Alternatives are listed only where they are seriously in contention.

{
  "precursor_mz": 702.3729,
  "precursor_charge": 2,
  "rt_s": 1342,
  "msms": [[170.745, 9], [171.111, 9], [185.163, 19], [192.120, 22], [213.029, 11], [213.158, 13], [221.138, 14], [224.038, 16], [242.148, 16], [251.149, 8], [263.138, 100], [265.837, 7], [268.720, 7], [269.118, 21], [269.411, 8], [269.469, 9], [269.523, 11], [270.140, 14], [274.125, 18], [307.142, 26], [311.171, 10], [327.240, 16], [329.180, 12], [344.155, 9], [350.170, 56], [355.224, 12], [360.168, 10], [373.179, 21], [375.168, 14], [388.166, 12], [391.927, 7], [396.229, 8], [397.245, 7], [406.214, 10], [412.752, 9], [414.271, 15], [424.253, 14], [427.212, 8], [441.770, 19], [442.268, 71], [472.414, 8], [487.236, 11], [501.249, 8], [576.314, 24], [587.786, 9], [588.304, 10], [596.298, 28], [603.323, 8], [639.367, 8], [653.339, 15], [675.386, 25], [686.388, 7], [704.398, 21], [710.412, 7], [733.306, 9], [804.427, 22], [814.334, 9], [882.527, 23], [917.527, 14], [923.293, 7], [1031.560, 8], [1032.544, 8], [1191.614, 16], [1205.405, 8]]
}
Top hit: VLC[Carbamidomethyl]NIEVGLVC[Carbamidomethyl]K 99%
Formula: C60H106N16O18S2; Calculated mass: 1402.7312 Da; Mass error: +0.0 ppm; Bonds covered: 8 of 11; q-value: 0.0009; Order not fixed by the main ion series: V1-L2, G8-L9, C11-K12
Explained peaks: 185.163 is a2; 213.158 is b2; 307.142 is y2; 388.166 is int LC[Carbamidomethyl]N; 406.214 is y3; 487.236 is b4; 501.249 is int LC[Carbamidomethyl]NI; 576.314 is y5; 587.786 is y10-17(2+); 596.298 is y10(2+); 675.386 is y6; 804.427 is y7; 917.527 is y8; 1031.560 is y9

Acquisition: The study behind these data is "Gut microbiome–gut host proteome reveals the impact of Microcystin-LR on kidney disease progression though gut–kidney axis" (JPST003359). Sample conditions: treatment: no microcystin-LR. The proteins were cleaved with trypsin.